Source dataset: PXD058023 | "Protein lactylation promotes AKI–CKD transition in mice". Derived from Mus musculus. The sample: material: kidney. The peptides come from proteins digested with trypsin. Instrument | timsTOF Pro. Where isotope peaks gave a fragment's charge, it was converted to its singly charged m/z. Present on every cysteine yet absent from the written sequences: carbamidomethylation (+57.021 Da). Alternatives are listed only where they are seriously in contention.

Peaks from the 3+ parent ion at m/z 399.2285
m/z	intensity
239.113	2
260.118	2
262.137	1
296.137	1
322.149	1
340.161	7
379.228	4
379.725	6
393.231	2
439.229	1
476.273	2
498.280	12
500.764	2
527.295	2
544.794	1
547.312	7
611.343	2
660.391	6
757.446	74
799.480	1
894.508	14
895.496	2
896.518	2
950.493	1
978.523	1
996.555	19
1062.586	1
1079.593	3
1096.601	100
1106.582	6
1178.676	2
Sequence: VTTHPLAK(hib)DK
Confidence in the match: probable
PTMs: hydroxyisobutyrylation on K8
Calculated mass: 1194.6608 Da
Matched intensity: 84%
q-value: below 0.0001
From protein: Parkinson disease protein 7 homolog (Park7, Q99LX0)
Position in protein: 123-132
Organism: Mus musculus
Measured neutral mass: 1194.664 Da
Stretches of unproven order: D9-K10
Ions assigned: 239.113 -> internal TH; 262.137 -> y(2); 322.149 -> internal TTH-H2O; 340.161 -> internal TTH; 379.228 -> y(6)++; 393.231 -> prec-H2O+++; 439.229 -> b(4); 476.273 -> y(3); 498.280 -> y(8)++; 547.312 -> y(4); 611.343 -> internal PLAK(hib)D; 660.391 -> y(5); 757.446 -> y(6); 894.508 -> y(7); 978.523 -> y(8)-NH3; 1079.593 -> y(9)-NH3; 1096.601 -> y(9)